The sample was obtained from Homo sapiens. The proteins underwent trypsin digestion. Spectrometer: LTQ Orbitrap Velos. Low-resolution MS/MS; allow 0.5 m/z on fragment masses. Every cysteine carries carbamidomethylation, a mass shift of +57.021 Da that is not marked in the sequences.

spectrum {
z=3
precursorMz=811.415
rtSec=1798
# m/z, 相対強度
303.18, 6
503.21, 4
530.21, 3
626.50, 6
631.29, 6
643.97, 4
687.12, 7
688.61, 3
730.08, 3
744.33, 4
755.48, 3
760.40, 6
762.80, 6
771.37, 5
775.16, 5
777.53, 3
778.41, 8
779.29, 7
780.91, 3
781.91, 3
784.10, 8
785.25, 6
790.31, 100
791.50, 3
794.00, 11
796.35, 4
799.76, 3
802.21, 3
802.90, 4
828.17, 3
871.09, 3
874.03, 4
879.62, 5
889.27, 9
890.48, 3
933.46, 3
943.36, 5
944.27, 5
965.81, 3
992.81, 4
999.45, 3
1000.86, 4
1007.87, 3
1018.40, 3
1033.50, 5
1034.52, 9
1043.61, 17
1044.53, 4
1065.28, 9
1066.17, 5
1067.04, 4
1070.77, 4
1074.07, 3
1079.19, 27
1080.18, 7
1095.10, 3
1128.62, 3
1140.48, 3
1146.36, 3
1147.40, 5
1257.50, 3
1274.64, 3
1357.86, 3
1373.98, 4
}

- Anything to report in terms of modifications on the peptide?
  Yes - oxidation on M1.

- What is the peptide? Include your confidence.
  M(+15.99)KAAEKEAALVQQEEEKAEQR (0.99)

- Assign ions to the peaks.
  303.18,y2
503.21,y4
631.29,y5
760.40,y6
889.27,y7
1018.40,y8
1274.64,y10
879.62,y15(2+)
1043.61,y18(2+)
1079.19,y19(2+)
1065.28,b19(2+)
1034.52,y18-H2O(2+)